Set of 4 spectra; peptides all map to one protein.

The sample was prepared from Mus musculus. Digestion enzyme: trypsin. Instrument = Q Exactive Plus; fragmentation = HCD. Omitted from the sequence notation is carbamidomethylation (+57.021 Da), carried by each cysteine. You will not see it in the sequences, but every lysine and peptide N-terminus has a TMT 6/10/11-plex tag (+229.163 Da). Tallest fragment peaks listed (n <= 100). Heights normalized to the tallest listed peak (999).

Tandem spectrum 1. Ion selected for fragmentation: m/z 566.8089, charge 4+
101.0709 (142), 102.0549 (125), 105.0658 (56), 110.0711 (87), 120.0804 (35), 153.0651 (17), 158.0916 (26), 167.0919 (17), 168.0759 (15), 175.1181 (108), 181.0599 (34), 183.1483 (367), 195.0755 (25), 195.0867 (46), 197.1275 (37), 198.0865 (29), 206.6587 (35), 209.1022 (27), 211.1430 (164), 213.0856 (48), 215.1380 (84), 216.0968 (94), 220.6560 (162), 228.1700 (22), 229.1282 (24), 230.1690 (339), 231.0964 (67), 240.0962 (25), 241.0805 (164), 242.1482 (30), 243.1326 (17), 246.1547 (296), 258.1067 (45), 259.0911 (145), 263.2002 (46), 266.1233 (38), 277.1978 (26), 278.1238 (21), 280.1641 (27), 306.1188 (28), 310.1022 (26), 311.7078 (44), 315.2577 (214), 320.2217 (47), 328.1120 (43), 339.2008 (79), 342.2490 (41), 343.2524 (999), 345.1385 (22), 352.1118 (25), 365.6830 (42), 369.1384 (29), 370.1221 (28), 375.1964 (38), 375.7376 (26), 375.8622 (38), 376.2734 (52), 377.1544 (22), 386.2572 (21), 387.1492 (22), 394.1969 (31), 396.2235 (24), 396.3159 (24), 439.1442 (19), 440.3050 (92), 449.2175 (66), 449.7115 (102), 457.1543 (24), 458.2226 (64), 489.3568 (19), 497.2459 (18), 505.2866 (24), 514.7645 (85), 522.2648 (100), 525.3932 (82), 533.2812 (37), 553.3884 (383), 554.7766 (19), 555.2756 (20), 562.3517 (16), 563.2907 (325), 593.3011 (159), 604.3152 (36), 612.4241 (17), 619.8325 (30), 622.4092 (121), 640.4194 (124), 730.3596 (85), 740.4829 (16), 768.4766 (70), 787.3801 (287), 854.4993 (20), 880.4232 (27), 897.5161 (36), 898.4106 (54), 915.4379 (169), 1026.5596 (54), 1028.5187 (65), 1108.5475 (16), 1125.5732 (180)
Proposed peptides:
* IPLSQEEIPLQGHAFEAR	confident, 99%
Ion assignments: 175.1181 y1 | 246.1547 y2 | 375.1964 y3 | 522.2648 y4 | 593.3011 y5 | 730.3596 y6 | 365.6830 y6(2+) | 787.3801 y7 | 394.1969 y7(2+) | 915.4379 y8 | 458.2226 y8(2+) | 1028.5187 y9 | 514.7645 y9(2+) | 1125.5732 y10 | 563.2907 y10(2+) | 375.8622 y10(3+) | 619.8325 y11(2+) | 343.2524 b1 | 440.3050 b2 | 553.3884 b3 | 640.4194 b4 | 768.4766 b5 | 897.5161 b6 | 1026.5596 b7 | 158.0916 y1-NH3 | 229.1282 y2-NH3 | 898.4106 y8-NH3 | 449.2175 y8-H2O(2+) | 449.7115 y8-NH3(2+) | 1108.5475 y10-NH3 | 554.7766 y10-NH3(2+) | 622.4092 b4-H2O | 315.2577 a1 | 525.3932 a3 | 612.4241 a4 | 740.4829 a5 | 167.0919 internal GH-CO | 183.1483 internal PL-CO | 195.0867 internal GH | 198.0865 internal SQ-H2O | 209.1022 internal HA | 211.1430 internal PL | 215.1380 internal EI-CO | 216.0968 internal SQ | 231.0964 internal EE-CO | 240.0962 internal QE-H2O | 241.0805 internal EE-H2O | 242.1482 internal LQ | 243.1326 internal EI | 258.1067 internal QE | 259.0911 internal EE | 266.1233 internal GHA | 339.2008 internal PLQ | 345.1385 internal SQE | 369.1384 internal QEE-H2O | 387.1492 internal QEE | 396.2235 internal PLQG | 533.2812 internal PLQGH | 555.2756 internal PLSQE | 604.3152 internal PLQGHA | 101.0709 immonium Q | 102.0549 immonium E | 110.0711 immonium H | 120.0804 immonium F | 230.1690 tag ion

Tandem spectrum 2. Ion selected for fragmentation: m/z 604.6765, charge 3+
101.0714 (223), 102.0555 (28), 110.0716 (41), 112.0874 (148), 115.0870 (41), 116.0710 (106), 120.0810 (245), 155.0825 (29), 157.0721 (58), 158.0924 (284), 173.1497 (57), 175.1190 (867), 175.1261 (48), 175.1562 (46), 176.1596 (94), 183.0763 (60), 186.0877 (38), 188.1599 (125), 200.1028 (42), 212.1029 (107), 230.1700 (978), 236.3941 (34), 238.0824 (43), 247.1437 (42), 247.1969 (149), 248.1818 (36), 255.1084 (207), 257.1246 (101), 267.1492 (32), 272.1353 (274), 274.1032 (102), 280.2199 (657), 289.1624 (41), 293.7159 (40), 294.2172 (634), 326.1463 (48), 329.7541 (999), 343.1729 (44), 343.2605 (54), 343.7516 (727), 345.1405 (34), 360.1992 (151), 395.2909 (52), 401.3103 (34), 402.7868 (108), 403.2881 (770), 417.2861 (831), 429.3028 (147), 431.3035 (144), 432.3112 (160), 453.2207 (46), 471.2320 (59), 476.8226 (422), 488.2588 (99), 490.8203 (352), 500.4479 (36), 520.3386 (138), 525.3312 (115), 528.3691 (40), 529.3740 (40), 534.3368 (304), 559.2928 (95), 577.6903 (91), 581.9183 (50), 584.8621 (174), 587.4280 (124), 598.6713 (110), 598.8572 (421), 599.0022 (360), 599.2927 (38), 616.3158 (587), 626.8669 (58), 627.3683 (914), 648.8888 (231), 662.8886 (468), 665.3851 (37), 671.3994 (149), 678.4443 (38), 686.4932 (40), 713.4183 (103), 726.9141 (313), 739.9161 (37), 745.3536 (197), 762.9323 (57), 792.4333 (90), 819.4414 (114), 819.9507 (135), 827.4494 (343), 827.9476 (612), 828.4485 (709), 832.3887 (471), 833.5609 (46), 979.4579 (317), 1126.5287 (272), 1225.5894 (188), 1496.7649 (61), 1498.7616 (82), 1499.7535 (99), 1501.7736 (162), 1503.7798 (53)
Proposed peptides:
* KVFFSEGAQANR	confident, 99%
Ion assignments: 175.1190 y1 | 289.1624 y2 | 360.1992 y3 | 488.2588 y4 | 559.2928 y5 | 616.3158 y6 | 745.3536 y7 | 832.3887 y8 | 979.4579 y9 | 1126.5287 y10 | 1225.5894 y11 | 587.4280 b1 | 294.2172 b1(2+) | 686.4932 b2 | 343.7516 b2(2+) | 833.5609 b3 | 417.2861 b3(2+) | 490.8203 b4(2+) | 534.3368 b5(2+) | 598.8572 b6(2+) | 627.3683 b7(2+) | 662.8886 b8(2+) | 726.9141 b9(2+) | 158.0924 y1-NH3 | 272.1353 y2-NH3 | 343.1729 y3-NH3 | 471.2320 y4-NH3 | 599.2927 y6-NH3 | 525.3312 b5-H2O(2+) | 598.6713 parent-H2O(3+) | 599.0022 parent-NH3(3+) | 186.0877 internal AN | 200.1028 internal AQ | 247.1437 internal VF | 257.1246 internal GAQ | 274.1032 internal SEG | 345.1405 internal SEGA | 101.0714 immonium Q | 102.0555 immonium E | 112.0874 immonium R-NH3 | 120.0810 immonium F | 230.1700 tag ion

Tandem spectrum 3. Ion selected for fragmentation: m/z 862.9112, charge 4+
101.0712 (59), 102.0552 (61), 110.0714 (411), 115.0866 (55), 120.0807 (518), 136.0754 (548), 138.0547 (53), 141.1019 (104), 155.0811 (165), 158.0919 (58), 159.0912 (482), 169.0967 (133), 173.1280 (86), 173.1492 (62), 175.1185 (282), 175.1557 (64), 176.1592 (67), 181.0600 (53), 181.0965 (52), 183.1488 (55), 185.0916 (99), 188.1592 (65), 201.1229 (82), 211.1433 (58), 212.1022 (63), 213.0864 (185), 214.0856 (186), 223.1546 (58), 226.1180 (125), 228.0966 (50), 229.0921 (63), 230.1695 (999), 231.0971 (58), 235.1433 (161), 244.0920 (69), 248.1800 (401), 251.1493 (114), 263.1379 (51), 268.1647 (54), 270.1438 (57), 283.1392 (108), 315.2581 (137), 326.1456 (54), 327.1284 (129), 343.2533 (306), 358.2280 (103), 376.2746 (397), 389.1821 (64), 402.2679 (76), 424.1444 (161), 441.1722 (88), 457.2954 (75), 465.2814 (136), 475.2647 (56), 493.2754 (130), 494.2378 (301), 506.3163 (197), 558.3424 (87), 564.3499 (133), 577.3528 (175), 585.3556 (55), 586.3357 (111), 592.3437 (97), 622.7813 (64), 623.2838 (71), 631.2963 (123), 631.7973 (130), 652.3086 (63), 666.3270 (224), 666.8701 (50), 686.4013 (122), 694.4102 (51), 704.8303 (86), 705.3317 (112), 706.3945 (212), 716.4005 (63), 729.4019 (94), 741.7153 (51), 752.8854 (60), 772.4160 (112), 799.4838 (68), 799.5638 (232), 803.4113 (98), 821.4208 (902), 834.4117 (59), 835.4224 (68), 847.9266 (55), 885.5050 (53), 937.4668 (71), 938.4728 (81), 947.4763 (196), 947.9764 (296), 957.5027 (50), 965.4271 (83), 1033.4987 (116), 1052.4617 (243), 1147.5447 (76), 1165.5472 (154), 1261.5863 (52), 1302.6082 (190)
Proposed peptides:
* IYAEDPDNNFM(ox)PGAGPLVHLSTPSADMSTR	confident, 99%
Ion assignments: 175.1185 y1 | 494.2378 y4 | 965.4271 y9 | 1052.4617 y10 | 1165.5472 y11 | 1302.6082 y12 | 947.4763 y19(2+) | 343.2533 b1 | 506.3163 b2 | 577.3528 b3 | 706.3945 b4 | 821.4208 b5 | 1033.4987 b7 | 1147.5447 b8 | 1261.5863 b9 | 158.0919 y1-NH3 | 938.4728 y19-H2O(2+) | 803.4113 b5-H2O | 315.2581 a1 | 226.1180 internal PGA | 268.1647 internal GPL | 283.1392 internal PGAG | 327.1284 internal PDN | 441.1722 internal PDNN | 493.2754 internal PGAGPL | 102.0552 immonium E | 110.0714 immonium H | 120.0807 immonium F | 136.0754 immonium Y | 230.1695 tag ion | 947.9764 y19(2+)+i

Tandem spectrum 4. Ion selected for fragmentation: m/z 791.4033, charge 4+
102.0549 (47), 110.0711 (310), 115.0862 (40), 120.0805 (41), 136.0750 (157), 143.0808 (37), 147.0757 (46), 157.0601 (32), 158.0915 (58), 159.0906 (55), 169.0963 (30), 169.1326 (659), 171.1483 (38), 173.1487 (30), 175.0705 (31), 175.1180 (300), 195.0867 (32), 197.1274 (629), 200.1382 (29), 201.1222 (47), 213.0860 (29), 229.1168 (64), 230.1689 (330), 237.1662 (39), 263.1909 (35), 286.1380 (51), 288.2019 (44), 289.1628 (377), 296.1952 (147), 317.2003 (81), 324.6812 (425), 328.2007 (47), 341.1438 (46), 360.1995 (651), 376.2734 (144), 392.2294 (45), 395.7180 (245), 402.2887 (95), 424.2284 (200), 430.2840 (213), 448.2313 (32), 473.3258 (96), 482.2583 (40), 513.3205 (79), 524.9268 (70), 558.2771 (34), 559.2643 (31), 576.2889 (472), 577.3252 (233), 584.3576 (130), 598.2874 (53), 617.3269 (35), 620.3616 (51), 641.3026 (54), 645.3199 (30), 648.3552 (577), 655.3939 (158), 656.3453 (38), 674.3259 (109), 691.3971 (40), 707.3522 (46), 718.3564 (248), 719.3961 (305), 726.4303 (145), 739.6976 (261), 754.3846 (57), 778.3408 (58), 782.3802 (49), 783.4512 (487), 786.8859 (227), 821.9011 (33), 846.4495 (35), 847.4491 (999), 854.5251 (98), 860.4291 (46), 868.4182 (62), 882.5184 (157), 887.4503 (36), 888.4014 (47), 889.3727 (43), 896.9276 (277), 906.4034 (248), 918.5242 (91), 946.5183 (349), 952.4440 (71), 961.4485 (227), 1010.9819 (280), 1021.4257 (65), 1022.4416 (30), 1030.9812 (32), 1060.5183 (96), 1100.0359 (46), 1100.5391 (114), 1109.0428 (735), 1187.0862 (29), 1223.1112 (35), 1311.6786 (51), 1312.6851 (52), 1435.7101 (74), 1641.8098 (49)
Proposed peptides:
* SIM(ox)AAAGVPVVEGYHGKDQSDQCLR	confident, 99%
Ion assignments: 175.1180 y1 | 288.2019 y2 | 448.2313 y3 | 576.2889 y4 | 778.3408 y6 | 906.4034 y7 | 1021.4257 y8 | 1435.7101 y10 | 718.3564 y10(2+) | 786.8859 y11(2+) | 524.9268 y11(3+) | 868.4182 y12(2+) | 896.9276 y13(2+) | 598.2874 y13(3+) | 961.4485 y14(2+) | 641.3026 y14(3+) | 1010.9819 y15(2+) | 674.3259 y15(3+) | 1060.5183 y16(2+) | 707.3522 y16(3+) | 1109.0428 y17(2+) | 739.6976 y17(3+) | 1187.0862 y19(2+) | 317.2003 b1 | 430.2840 b2 | 648.3552 b4 | 719.3961 b5 | 847.4491 b7 | 946.5183 b8 | 158.0915 y1-NH3 | 558.2771 y4-H2O | 559.2643 y4-NH3 | 888.4014 y7-H2O | 889.3727 y7-NH3 | 952.4440 y14-H2O(2+) | 1100.0359 y17-H2O(2+) | 1100.5391 y17-NH3(2+) | 513.3205 b3-CH4SO | 584.3576 b4-CH4SO | 655.3939 b5-CH4SO | 726.4303 b6-CH4SO | 783.4512 b7-CH4SO | 882.5184 b8-CH4SO | 402.2887 a2 | 620.3616 a4 | 691.3971 a5 | 918.5242 a8 | 115.0862 internal AA-CO | 143.0808 internal AA | 169.1326 internal VP-CO | 195.0867 internal HG | 197.1274 internal VP | 201.1222 internal VE-CO | 229.1168 internal VE | 286.1380 internal VEG | 296.1952 internal VPV | 482.2583 internal PVVEG | 645.3199 internal PVVEGY | 102.0549 immonium E | 110.0711 immonium H | 136.0750 immonium Y | 230.1689 tag ion

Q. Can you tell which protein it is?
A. Methylcrotonoyl-CoA carboxylase subunit alpha, mitochondrial (Mccc1, Q99MR8).

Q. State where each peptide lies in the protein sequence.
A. SIMAAAGVPVVEGYHGKDQSDQCLR (164-188), IPLSQEEIPLQGHAFEAR (364-381), IYAEDPDNNFMPGAGPLVHLSTPSADMSTR (382-411), KVFFSEGAQANR (692-703).

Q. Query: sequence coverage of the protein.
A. They account for 85 of the protein's 717 residues (12%).